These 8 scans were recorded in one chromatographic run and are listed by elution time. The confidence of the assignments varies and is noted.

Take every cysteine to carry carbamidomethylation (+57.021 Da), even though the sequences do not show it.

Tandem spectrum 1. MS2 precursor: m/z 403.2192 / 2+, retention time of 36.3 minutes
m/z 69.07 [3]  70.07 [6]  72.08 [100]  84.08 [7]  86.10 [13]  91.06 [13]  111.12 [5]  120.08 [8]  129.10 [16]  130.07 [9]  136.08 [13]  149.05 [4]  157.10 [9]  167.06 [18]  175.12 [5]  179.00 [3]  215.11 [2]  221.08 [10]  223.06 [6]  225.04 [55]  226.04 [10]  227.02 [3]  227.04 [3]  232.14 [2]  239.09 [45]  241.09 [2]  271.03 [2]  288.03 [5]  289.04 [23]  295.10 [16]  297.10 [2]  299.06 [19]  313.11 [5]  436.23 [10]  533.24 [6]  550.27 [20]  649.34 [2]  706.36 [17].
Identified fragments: no ion series assigned
Match: no reliable match

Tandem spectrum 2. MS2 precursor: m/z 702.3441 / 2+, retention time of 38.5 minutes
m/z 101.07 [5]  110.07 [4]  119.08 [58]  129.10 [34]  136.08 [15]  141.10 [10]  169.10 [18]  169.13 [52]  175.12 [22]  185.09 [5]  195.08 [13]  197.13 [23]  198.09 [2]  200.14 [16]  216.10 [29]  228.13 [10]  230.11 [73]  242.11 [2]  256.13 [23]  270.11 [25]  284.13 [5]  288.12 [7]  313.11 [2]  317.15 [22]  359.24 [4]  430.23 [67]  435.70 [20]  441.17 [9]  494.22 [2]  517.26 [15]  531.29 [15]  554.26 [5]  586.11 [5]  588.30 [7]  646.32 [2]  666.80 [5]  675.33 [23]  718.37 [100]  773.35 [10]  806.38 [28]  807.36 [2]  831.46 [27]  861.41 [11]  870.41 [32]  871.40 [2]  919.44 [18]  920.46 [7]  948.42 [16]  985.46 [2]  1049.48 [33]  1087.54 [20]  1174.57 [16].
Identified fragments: no ion series assigned
Match: not identified

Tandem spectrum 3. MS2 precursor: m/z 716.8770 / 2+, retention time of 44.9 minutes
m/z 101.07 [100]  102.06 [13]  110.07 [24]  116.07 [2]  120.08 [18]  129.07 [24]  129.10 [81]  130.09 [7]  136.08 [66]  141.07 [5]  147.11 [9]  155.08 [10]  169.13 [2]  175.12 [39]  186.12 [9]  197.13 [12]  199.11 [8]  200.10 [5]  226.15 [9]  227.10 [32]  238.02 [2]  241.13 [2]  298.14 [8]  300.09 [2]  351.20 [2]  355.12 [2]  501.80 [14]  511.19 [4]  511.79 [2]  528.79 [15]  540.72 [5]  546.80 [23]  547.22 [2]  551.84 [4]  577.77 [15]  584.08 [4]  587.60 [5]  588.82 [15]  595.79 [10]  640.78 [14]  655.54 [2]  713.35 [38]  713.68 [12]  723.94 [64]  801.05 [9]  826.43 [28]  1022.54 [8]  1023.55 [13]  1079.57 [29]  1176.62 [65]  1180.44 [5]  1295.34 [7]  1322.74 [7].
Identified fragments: {"a2": 101.07, "y10": 1176.62, "y1": 175.12, "y5": 713.35, "y9": 1079.57, "y6": 826.43, "Imm-H": 110.07, "b2": 129.07, "y10(2+)": 588.82, "int. PV": 197.13, "int. PG": 155.08, "y8": 1022.54, "int. AQ": 200.10, "int. PV-CO": 169.13, "y8(2+)": 511.79, "int. PGPV": 351.20}
Match: GAQPGPVLSWHQR 99%
Formula: C64H97N21O17 | Calculated monoisotopic mass: 1431.7371 Da | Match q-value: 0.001 | Order taken from the database: G1-A2, P6-V7, S9-Q12

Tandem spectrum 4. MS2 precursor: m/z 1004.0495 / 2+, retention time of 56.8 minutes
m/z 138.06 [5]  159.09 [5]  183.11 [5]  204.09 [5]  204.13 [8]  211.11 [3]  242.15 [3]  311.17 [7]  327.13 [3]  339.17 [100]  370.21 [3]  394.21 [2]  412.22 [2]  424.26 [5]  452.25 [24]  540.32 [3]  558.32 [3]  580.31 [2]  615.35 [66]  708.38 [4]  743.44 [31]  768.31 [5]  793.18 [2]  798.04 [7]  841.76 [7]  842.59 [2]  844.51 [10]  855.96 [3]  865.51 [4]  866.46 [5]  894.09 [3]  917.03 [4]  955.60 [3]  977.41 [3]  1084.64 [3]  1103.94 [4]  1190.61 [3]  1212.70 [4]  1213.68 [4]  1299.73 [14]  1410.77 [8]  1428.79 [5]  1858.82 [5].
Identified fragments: no ion series assigned
Match: no peptide assigned

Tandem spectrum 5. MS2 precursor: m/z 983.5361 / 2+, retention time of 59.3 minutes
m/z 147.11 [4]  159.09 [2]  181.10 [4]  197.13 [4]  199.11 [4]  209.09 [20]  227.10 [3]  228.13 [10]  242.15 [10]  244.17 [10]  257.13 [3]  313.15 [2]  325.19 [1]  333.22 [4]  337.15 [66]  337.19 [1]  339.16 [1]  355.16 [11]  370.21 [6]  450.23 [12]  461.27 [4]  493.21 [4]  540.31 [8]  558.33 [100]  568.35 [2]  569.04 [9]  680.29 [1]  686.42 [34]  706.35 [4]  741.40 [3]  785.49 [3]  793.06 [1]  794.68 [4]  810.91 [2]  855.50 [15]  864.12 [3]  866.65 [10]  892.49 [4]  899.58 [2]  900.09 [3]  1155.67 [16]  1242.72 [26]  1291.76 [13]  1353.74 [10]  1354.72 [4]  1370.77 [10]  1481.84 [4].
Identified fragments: no ion series assigned
Match: unidentified

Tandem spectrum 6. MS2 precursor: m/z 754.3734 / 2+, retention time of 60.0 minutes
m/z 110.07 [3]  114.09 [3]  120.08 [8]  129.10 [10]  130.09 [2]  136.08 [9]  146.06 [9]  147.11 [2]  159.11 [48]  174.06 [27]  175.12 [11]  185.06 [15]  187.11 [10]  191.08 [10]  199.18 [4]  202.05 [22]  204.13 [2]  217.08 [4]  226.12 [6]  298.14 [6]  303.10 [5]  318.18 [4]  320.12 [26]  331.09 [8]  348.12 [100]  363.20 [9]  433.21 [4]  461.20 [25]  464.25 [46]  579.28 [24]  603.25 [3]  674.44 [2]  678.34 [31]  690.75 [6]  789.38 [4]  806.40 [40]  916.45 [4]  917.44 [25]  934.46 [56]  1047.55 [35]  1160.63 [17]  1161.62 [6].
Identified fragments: no ion series assigned
Match: none found

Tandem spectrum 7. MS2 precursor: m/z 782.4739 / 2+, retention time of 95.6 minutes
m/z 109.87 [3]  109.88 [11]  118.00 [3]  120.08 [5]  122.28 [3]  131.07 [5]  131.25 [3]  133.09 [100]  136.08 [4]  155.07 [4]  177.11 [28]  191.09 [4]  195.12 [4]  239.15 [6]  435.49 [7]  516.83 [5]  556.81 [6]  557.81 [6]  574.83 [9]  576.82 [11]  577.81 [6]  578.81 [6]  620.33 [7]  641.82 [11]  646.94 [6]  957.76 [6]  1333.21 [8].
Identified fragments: no ion series assigned
Match: not identified

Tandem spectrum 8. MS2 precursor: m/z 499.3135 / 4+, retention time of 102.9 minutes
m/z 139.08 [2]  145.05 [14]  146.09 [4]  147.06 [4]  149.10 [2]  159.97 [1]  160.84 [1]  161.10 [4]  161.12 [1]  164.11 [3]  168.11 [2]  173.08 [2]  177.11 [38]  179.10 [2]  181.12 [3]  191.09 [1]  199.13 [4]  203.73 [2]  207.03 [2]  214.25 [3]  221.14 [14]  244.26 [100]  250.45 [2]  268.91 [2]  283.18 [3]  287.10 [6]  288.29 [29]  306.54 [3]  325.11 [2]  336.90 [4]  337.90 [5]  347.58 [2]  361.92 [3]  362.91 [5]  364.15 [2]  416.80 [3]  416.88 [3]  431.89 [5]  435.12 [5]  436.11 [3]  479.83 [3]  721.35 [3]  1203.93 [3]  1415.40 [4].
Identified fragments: no ion series assigned
Match: not identified

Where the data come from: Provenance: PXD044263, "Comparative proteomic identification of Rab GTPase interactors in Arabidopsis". Sample: Arabidopsis thaliana. The study sought candidate interactors of post-Golgi Rab GTPases in Arabidopsis roots. GFP-tagged RAB-A5c, RAB-A2a and RAB-G3f were pulled down with anti-GFP beads from crosslinked microsomes, with untagged wild-type Col-0 plants as control, about three replicates per line. Interactor lists were ranked by comparing the proteomes. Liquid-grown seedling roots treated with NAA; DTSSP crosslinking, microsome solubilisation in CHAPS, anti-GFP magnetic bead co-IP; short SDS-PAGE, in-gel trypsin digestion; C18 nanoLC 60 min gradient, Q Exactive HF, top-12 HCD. Conditions of this sample: strain: Col-0; material: roots; treatment: naphthyl acetic acid; dose: 5 µM; time: 3 days after treatment (17 days growth); medium: 0.3x Murashige and Skoog, 1% sucrose, liquid; extract: anti-GFP co-immunoprecipitation of crosslinked microsomes. Protease used: trypsin.